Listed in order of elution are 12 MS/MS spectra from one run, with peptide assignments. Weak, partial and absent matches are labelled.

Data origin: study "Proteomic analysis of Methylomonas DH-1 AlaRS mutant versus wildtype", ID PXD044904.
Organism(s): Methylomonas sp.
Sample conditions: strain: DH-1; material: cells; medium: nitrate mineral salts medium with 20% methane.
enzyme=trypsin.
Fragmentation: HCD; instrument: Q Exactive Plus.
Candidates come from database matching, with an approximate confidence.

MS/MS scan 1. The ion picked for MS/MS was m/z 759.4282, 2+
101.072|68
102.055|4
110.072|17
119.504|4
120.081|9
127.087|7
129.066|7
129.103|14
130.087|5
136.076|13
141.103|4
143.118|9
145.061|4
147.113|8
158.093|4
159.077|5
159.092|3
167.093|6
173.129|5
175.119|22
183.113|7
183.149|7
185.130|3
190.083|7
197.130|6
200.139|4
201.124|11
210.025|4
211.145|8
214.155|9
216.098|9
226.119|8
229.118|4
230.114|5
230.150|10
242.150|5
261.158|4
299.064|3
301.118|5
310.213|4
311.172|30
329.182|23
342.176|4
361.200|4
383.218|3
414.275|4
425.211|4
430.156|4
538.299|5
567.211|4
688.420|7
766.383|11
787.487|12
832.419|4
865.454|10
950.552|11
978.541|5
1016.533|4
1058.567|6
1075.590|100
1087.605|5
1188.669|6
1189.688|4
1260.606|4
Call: LSQIPLVNQVYSR via the M+1 peak
Match confidence: 99%
Peak labels: 101.07 [Imm-Q]; 136.08 [Imm-Y]; 158.09 [y1-NH3]; 173.13 [a2]; 175.12 [y1]; 183.11 [b2-H2O]; 183.15 [internal IP-CO]; 201.12 [b2]; 211.15 [internal IP]; 214.16 [internal QI-CO]; 216.10 [internal SQ]; 242.15 [internal QI]; 310.21 [internal PLV]; 311.17 [b3-H2O]; 329.18 [b3]; 342.18 [internal VNQ]; 425.21 [y3]; 538.30 [y9^2+]; 766.38 [y6]; 865.45 [y7]; 978.54 [y8]; 1058.57 [y9-NH3]; 1075.59 [y9]; 1188.67 [y10]

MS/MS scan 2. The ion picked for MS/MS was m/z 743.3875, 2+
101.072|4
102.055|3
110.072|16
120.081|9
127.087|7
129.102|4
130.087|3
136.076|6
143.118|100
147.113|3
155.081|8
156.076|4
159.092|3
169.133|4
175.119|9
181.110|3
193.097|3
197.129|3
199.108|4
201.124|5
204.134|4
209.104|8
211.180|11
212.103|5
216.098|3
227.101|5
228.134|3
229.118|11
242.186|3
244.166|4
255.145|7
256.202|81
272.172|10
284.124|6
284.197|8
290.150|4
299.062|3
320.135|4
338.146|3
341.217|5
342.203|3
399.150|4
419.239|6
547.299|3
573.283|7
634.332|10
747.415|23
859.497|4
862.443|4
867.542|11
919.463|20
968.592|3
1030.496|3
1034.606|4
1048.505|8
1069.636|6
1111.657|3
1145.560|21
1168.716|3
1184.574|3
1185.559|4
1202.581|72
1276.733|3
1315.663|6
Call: GLIGPEGDLSQFPR
Match confidence: 99%
Peak labels: 101.07 [Imm-Q]; 102.06 [Imm-E]; 120.08 [Imm-F]; 127.09 [internal GP-CO]; 143.12 [a2]; 155.08 [internal GP]; 175.12 [y1]; 199.11 [internal PE-CO]; 201.12 [internal LS]; 216.10 [internal SQ]; 227.10 [internal PE]; 229.12 [internal DL]; 255.15 [y2-NH3]; 256.20 [a3]; 272.17 [y2]; 284.12 [internal GPE]; 284.20 [b3]; 341.22 [b4]; 399.15 [internal PEGD]; 419.24 [y3]; 547.30 [y4]; 573.28 [y10^2+]; 634.33 [y5]; 747.42 [y6]; 862.44 [y7]; 919.46 [y8]; 1030.50 [y9-H2O]; 1048.51 [y9]; 1145.56 [y10]; 1184.57 [y11-H2O]; 1185.56 [y11-NH3]; 1202.58 [y11]; 1315.66 [y12]

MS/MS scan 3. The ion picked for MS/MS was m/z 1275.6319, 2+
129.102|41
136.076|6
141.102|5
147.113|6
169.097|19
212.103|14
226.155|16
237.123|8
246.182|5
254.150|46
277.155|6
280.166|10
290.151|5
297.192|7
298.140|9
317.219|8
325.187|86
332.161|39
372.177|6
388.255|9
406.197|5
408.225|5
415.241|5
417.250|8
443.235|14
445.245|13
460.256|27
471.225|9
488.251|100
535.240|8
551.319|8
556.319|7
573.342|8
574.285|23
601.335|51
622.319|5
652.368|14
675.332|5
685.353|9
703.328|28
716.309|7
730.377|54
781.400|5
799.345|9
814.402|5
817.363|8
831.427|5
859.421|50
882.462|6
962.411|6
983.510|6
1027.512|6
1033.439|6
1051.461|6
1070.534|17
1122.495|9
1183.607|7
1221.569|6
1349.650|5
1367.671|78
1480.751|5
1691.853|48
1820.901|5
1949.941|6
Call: (+57.02)-VPAYLEEPNIPAESTTETYAAVK
Match confidence: 75%
Peak labels: 129.10 [a1]; 136.08 [Imm-Y]; 141.10 [internal PA-CO]; 147.11 [y1]; 169.10 [internal PA]; 212.10 [internal PN]; 226.16 [a2]; 246.18 [y2]; 254.15 [b2]; 277.16 [internal YL]; 297.19 [a3]; 298.14 [internal PAE]; 317.22 [y3]; 325.19 [b3]; 332.16 [internal PAY]; 372.18 [internal LEE]; 388.26 [y4]; 406.20 [internal YLE]; 445.25 [internal PAYL]; 460.26 [a4]; 488.25 [b4]; 535.24 [internal YLEE]; 551.32 [y5]; 573.34 [a5]; 574.29 [internal PAYLE]; 601.34 [b5]; 622.32 [internal PNIPAE]; 652.37 [y6]; 675.33 [y13-H2O^2+]; 703.33 [internal PAYLEE]; 730.38 [b6]; 781.40 [y7]; 831.43 [a7]; 859.42 [b7]; 882.46 [y8]; 983.51 [y9]; 1183.61 [b10]; 1349.65 [y13-H2O]; 1367.67 [y13]; 1480.75 [b13]; 1691.85 [y16]; 1820.90 [y17]; 1949.94 [y18]

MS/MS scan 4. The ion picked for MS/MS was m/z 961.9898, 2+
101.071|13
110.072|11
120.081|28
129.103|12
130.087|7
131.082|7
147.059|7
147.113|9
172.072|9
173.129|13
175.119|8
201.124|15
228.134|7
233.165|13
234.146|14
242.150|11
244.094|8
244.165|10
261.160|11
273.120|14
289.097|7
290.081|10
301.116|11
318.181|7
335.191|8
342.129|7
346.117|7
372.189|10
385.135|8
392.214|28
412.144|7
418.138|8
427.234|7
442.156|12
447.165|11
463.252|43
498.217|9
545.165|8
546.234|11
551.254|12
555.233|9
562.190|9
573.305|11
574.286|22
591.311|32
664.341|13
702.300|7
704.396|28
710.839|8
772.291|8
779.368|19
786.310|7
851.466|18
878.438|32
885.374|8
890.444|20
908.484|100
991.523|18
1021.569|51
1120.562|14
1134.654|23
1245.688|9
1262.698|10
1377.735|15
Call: no reliable match

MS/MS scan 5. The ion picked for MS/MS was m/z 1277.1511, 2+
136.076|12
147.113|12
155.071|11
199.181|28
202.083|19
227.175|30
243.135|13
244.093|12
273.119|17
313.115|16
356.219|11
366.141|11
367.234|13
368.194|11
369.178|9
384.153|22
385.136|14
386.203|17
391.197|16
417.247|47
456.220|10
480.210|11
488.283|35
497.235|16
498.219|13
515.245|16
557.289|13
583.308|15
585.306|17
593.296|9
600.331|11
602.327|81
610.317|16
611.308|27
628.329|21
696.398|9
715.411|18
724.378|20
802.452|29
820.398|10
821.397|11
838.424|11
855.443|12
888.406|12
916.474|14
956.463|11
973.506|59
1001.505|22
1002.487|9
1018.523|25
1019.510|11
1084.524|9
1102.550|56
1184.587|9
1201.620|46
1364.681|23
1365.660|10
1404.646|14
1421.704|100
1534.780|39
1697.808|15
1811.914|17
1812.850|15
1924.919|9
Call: LLENSALNYIGYVEGNSINAGNVK via the M+1 peak
Match confidence: 98%
Peak labels: 136.08 [Imm-Y]; 147.11 [y1]; 199.18 [a2]; 202.08 [internal NS]; 227.18 [b2]; 243.14 [internal LE]; 244.09 [internal EN]; 273.12 [internal NSA]; 356.22 [b3]; 386.20 [internal NSAL]; 391.20 [internal LNY]; 417.25 [y4]; 488.28 [y5]; 557.29 [b5]; 585.31 [y6-NH3]; 602.33 [y6]; 610.32 [b6-H2O]; 611.31 [b6-NH3]; 628.33 [b6]; 715.41 [y7]; 838.42 [b8-NH3]; 973.51 [y10]; 1018.52 [b9]; 1102.55 [y11]; 1184.59 [y12-NH3]; 1201.62 [y12]; 1364.68 [y13]; 1421.70 [y14]; 1534.78 [y15]

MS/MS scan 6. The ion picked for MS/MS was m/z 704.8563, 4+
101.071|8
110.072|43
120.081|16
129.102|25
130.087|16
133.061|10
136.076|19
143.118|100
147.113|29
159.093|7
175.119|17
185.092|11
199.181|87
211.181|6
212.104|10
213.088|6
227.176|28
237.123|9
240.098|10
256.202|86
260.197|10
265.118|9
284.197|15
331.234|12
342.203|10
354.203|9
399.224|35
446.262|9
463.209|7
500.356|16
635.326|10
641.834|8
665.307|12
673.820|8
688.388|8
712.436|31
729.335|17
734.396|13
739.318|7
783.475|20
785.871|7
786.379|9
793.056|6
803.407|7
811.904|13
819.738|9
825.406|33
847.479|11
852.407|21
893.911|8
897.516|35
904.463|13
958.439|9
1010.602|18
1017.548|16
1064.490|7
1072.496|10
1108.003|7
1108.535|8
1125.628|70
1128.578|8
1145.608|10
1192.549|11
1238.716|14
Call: LLDPPMHEFLPNEHQLTDELDALK via the M+1 peak
Match confidence: 99%
Peak labels: 101.07 [Imm-Q]; 110.07 [Imm-H]; 120.08 [Imm-F]; 129.10 [y1-H2O]; 130.09 [y1-NH3]; 147.11 [y1]; 199.18 [a2]; 227.18 [b2]; 260.20 [y2]; 331.23 [y3]; 342.20 [b3]; 446.26 [y4]; 641.83 [y11^2+]; 688.39 [y6]; 739.32 [internal PPMHEF]; 793.06 [y20^3+]; 811.90 [y14^2+]; 825.41 [y21^3+]; 904.46 [y8]; 1017.55 [y9]; 1128.58 [y10-NH3]; 1145.61 [y10]

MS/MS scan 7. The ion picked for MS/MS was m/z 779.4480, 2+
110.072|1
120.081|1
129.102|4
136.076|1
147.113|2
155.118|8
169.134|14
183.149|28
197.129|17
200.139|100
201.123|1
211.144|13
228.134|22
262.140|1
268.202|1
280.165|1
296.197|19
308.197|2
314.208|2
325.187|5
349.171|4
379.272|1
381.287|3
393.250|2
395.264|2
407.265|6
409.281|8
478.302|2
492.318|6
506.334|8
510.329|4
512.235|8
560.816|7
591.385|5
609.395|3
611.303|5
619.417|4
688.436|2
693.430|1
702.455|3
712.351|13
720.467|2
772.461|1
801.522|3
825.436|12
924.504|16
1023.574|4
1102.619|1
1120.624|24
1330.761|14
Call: (+57.02)-GLPLPVVITVYSDK
Match confidence: 70%
Peak labels: 129.10 [y1-H2O]; 136.08 [Imm-Y]; 147.11 [y1]; 169.13 [internal PV-CO]; 183.15 [internal LP-CO]; 197.13 [internal PV]; 200.14 [a2]; 201.12 [internal TV]; 211.14 [internal LP]; 228.13 [b2]; 262.14 [y2]; 296.20 [internal PVV]; 308.20 [internal PLP]; 314.21 [internal VIT]; 325.19 [b3]; 349.17 [y3]; 407.27 [internal PLPV]; 409.28 [internal LPVV]; 506.33 [internal PLPVV]; 510.33 [internal PVVIT]; 512.24 [y4]; 560.82 [y10^2+]; 609.40 [internal PVVITV]; 611.30 [y5]; 619.42 [internal PLPVVI]; 712.35 [y6]; 825.44 [y7]; 924.50 [y8]; 1023.57 [y9]; 1102.62 [y10-H2O]; 1120.62 [y10]; 1330.76 [y12]

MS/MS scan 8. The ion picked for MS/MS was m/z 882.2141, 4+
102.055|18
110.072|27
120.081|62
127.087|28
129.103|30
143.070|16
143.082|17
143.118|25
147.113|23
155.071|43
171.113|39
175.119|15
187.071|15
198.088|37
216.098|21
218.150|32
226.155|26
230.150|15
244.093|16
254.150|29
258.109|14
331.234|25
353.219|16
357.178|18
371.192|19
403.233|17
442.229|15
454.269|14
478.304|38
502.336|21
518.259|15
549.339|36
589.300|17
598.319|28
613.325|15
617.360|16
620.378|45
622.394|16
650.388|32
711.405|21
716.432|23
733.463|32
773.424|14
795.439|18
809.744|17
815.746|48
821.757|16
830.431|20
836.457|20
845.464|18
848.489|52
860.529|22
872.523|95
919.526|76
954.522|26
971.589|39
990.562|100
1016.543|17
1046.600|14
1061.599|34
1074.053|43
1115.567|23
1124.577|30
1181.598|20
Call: VAADQLIKDGVDILHTIGGDDTNTAAADLAAFLAK via the M+2 peak
Match confidence: 99%
Peak labels: 110.07 [Imm-H]; 120.08 [Imm-F]; 129.10 [y1-H2O]; 143.08 [internal AA]; 143.12 [a2]; 147.11 [y1]; 171.11 [b2]; 187.07 [internal AD]; 198.09 [internal TN-H2O]; 216.10 [internal TN]; 218.15 [y2]; 244.09 [internal DQ]; 258.11 [internal AAD]; 331.23 [y3]; 357.18 [b4]; 371.19 [internal AADL]; 403.23 [internal LAAF]; 478.30 [y4]; 549.34 [y5]; 598.32 [b6]; 613.33 [b12^2+]; 620.38 [y6]; 711.41 [b7]; 716.43 [y7-NH3]; 733.46 [y7]; 821.76 [b24^3+]; 836.46 [b16-H2O^2+]; 845.46 [b16^2+]; 848.49 [y8]; 919.53 [y9]; 954.52 [b9]; 990.56 [y10]; 1016.54 [b20^2+]; 1061.60 [y11]; 1074.05 [b21^2+]; 1115.57 [b22-H2O^2+]; 1124.58 [b22^2+]; 1181.60 [b23^2+]

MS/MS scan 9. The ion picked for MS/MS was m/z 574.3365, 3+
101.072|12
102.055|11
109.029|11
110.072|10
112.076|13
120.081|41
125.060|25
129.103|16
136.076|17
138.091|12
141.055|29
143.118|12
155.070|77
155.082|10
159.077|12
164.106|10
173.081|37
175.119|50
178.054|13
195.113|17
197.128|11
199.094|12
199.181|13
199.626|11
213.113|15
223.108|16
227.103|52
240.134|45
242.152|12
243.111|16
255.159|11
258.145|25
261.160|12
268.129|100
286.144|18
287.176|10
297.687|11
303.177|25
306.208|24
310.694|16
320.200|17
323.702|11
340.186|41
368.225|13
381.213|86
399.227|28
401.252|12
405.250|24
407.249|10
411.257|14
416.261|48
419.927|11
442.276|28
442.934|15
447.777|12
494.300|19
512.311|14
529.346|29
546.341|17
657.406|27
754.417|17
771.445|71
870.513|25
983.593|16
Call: E(+57.02)VLLPELVNQILQR
Match confidence: 40%
Runners-up: (+57.02)-EVLLPELVNQILQR (15%)
The fragments leave the site open.
Peak labels for the leading candidate: 101.07 [Imm-Q]; 102.06 [Imm-E]; 159.08 [a1]; 175.12 [y1]; 227.10 [internal PE]; 242.15 [internal QI]; 243.11 [internal NQ]; 258.15 [a2]; 268.13 [b2-H2O]; 286.14 [b2]; 303.18 [y2]; 340.19 [internal LPE]; 381.21 [b3-H2O]; 399.23 [b3]; 416.26 [y3]; 494.30 [b4-H2O]; 512.31 [b4]; 529.35 [y4]; 657.41 [y5]; 754.42 [y6-NH3]; 771.45 [y6]; 870.51 [y7]; 983.59 [y8]

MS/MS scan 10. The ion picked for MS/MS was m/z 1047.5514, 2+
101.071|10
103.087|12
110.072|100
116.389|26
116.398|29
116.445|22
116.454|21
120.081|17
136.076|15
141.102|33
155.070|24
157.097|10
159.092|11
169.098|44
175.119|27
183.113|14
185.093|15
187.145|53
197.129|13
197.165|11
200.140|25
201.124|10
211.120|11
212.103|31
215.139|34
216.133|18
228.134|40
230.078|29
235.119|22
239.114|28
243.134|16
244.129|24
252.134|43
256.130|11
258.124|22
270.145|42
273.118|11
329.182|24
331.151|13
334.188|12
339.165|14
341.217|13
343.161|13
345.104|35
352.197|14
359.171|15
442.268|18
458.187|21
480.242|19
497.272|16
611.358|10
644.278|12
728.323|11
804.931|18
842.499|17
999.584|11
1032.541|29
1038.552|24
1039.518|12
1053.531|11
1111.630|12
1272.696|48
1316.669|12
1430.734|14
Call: AWLEYSAPAFDAALGELLR via the M+1 peak
Match confidence: 25%
Runners-up: SLQRSDVIRAEYLSAETR (5%)
The fragments do not clearly separate these candidates.
Peak labels for the leading candidate: 120.08 [Imm-F]; 136.08 [Imm-Y]; 159.09 [Imm-W]; 175.12 [y1]; 258.12 [b2]; 842.50 [y8]; 1272.70 [y12]

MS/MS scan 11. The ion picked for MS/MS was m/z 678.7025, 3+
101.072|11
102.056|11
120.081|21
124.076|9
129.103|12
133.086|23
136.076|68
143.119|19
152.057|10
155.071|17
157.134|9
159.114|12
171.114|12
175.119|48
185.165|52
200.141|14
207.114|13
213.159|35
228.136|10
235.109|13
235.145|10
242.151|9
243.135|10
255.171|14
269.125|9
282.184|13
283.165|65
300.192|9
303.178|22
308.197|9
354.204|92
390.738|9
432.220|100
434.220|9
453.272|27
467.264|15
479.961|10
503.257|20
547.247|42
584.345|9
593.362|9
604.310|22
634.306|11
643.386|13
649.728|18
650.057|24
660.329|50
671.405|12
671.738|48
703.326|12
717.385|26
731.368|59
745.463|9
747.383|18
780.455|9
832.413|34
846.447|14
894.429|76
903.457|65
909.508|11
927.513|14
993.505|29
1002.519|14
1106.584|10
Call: IVSVGGALTEIVYALDGAER via the M+1 peak
Match confidence: 99%
Peak labels: 102.06 [Imm-E]; 136.08 [Imm-Y]; 175.12 [y1]; 185.17 [a2]; 207.11 [internal YA-CO]; 213.16 [b2]; 235.11 [internal YA]; 242.15 [internal GAL]; 243.14 [internal EI]; 282.18 [b3-H2O]; 300.19 [b3]; 432.22 [y4]; 547.25 [y5]; 584.35 [b7]; 660.33 [y6]; 731.37 [y7]; 780.46 [b9-H2O]; 894.43 [y8]; 909.51 [b10-H2O]; 927.51 [b10]; 993.51 [y9]; 1106.58 [y10]

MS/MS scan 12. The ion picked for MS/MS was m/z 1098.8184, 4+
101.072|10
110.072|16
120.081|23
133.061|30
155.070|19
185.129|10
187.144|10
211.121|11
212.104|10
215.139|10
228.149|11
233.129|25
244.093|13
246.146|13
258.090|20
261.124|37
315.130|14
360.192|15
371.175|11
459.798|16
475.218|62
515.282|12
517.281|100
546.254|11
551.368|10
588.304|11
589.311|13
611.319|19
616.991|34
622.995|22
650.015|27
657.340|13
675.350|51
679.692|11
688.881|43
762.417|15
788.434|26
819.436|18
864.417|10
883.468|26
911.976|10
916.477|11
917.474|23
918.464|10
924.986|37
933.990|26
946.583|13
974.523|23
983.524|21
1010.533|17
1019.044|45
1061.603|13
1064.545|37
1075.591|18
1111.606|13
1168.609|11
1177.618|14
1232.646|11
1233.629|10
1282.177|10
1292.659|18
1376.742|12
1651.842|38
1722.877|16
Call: ARPLIQMALDSLDFN(+0.98)QTVELADKVAPYVDIFEIGTPC(+57.02)IK
Match confidence: 55%
Runners-up: ARPLIQMALDSLDFNQ(+0.98)TVELADKVAPYVDIFEIGTPC(+57.02)IK (15%); ARPLIQ(+0.98)MALDSLDFNQTVELADKVAPYVDIFEIGTPC(+57.02)IK (10%); ARPLIQMALDSLDFNQTVELADKVAPYVDIFEIGTPC(+57.02)IK via the M+1 peak (10%)
A deamidated peptide is hard to tell from a heavier isotope of the unmodified one.
Peak labels for the leading candidate: 101.07 [Imm-Q]; 120.08 [Imm-F]; 211.12 [b2-NH3]; 228.15 [b2]; 360.19 [internal PYV]; 371.18 [internal PC(+57.02)I]; 475.22 [internal PYVD]; 517.28 [y4]; 551.37 [b5]; 588.30 [internal PYVDI]; 589.31 [y10^2+]; 657.34 [y6-H2O]; 675.35 [y6]; 788.43 [y7]; 917.47 [y8]; 1064.55 [y9]; 1177.62 [y10]; 1292.66 [y11]; 1651.84 [y14]; 1722.88 [y15]